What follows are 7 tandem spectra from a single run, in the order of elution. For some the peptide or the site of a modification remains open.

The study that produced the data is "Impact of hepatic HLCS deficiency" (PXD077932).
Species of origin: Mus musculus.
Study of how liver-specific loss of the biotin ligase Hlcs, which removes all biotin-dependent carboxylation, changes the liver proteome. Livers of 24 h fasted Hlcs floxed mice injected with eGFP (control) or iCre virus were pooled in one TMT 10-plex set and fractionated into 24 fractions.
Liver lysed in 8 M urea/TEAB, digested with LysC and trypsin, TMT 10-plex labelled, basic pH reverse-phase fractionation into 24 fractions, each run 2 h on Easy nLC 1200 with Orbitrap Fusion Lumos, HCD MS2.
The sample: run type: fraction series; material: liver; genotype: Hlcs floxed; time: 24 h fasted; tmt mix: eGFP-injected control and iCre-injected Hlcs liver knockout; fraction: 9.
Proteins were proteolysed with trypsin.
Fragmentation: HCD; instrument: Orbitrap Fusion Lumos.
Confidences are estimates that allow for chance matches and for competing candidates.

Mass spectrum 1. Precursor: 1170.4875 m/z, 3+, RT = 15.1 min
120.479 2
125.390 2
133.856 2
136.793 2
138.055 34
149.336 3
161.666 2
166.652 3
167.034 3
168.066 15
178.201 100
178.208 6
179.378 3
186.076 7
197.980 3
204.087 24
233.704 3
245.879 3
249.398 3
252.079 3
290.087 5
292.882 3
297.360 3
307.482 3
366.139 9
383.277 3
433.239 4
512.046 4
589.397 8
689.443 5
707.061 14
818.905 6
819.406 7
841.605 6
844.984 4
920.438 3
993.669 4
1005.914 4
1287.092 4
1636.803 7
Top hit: no confident match

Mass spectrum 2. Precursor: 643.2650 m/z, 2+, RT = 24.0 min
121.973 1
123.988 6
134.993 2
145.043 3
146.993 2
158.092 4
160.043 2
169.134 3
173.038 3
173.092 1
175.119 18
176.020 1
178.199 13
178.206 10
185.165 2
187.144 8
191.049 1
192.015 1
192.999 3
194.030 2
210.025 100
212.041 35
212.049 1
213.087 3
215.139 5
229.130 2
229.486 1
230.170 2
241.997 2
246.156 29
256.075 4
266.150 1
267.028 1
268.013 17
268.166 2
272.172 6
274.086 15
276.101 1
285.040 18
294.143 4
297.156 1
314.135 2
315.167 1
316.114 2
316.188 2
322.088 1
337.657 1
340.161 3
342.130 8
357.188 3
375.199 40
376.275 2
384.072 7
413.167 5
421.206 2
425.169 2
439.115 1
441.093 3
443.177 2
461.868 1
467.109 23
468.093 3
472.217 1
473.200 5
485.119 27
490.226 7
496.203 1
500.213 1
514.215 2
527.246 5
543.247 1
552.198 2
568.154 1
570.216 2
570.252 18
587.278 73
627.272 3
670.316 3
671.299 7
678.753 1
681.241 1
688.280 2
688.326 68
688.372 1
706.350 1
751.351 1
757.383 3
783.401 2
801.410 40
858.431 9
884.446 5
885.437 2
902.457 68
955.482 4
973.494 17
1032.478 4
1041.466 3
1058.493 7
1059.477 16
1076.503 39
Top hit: no peptide assigned

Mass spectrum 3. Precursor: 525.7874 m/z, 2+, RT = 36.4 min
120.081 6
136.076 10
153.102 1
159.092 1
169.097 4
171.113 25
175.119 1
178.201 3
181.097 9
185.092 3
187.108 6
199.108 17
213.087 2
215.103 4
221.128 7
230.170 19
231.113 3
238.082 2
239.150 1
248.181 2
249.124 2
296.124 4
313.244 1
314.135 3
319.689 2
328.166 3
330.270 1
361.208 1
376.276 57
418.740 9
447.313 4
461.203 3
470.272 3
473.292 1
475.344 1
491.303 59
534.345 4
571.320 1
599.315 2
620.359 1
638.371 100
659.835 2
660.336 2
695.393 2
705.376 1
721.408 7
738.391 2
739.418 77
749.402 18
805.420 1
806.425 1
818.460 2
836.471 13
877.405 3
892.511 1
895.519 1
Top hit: (+42.01)-GVDFDVK(+229.16)
Conf.: favoured, 70%
Fragment matches:
y1: 376.276
y2: 475.344
b2: 199.108
b3: 314.135
b4: 461.203
b2-H2O: 181.097
b3-H2O: 296.124
a2: 171.113
imm F: 120.081
cleaved tag: 230.170

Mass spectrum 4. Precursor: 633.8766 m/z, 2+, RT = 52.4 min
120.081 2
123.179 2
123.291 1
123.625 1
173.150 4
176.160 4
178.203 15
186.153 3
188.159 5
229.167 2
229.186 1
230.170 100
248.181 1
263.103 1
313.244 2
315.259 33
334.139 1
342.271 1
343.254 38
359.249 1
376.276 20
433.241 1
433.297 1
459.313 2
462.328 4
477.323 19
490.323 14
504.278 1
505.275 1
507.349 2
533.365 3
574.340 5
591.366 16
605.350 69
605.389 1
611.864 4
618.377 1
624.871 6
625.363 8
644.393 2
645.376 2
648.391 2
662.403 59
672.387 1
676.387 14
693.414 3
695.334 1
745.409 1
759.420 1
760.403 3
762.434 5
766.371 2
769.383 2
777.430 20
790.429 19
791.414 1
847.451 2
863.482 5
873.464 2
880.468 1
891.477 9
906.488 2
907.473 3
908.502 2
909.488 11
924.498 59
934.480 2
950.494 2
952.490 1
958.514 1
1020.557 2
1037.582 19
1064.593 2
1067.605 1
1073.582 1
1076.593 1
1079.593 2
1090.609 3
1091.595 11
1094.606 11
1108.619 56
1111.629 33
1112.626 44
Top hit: (+229.16)-IFDANTK(+229.16)
Conf.: probable, 90%
Fragment matches:
y1: 376.276
y2: 477.323
y3: 591.366
y4: 662.403
y5: 777.430
y6: 924.498
b1: 343.254
b2: 490.323
b3: 605.350
b4: 676.387
b5: 790.429
b6: 891.477
y1-NH3: 359.249
y2-H2O: 459.313
y3-NH3: 574.340
y4-H2O: 644.393
y4-NH3: 645.376
y5-H2O: 759.420
y5-NH3: 760.403
y6-H2O: 906.488
y6-NH3: 907.473
b6-H2O: 873.464
a1: 315.259
a2: 462.328
a4: 648.391
a5: 762.434
a6: 863.482
p-H2O++: 624.871
p-NH3++: 625.363
internal-FD: 263.103
internal-FDA: 334.139
imm F: 120.081
cleaved tag: 230.170

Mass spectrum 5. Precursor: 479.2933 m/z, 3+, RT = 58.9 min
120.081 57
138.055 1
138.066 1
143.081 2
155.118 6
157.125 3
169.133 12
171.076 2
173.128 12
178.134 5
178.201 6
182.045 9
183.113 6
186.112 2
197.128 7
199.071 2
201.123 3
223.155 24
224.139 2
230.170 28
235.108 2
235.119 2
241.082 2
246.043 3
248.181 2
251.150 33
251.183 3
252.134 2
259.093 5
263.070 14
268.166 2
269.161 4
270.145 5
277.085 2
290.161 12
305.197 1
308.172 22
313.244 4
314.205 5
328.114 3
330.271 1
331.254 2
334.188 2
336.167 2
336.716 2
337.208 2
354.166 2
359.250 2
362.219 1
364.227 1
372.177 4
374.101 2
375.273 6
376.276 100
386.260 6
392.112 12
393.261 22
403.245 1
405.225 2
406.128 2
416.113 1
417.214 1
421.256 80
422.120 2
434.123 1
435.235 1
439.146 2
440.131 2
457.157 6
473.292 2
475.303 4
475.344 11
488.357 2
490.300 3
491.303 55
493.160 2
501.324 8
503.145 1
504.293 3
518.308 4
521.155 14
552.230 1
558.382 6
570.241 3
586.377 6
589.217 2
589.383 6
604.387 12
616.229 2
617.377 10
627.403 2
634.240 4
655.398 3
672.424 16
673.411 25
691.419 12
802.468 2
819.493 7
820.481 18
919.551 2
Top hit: not identified

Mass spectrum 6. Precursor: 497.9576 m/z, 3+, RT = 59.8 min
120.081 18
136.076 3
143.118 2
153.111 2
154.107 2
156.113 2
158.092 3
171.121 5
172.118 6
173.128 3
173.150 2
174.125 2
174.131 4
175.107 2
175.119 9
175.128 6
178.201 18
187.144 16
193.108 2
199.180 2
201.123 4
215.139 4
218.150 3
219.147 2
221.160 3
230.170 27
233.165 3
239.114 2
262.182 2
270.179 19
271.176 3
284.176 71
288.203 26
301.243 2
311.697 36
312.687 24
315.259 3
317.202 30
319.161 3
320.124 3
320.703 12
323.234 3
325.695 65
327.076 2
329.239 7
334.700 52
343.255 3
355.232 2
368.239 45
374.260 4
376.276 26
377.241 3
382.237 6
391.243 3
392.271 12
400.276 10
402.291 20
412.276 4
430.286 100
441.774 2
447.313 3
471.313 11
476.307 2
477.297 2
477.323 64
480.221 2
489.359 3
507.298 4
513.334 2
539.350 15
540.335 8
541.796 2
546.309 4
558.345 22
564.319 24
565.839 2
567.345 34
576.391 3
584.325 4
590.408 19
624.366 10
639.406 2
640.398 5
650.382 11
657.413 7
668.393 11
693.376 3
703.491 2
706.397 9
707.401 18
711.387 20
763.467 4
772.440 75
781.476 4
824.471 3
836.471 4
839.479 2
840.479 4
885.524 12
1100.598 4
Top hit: unknown

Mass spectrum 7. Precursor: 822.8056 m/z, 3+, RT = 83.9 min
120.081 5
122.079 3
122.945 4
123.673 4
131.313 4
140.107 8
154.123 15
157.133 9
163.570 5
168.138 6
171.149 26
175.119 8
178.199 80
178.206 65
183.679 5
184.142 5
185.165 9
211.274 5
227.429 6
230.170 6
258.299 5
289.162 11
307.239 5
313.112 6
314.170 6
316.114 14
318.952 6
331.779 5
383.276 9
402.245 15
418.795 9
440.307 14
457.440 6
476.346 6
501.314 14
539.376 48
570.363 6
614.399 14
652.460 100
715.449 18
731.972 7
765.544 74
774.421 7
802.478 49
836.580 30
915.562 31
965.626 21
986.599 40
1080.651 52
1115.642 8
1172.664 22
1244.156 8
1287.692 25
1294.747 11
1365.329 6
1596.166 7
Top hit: unidentified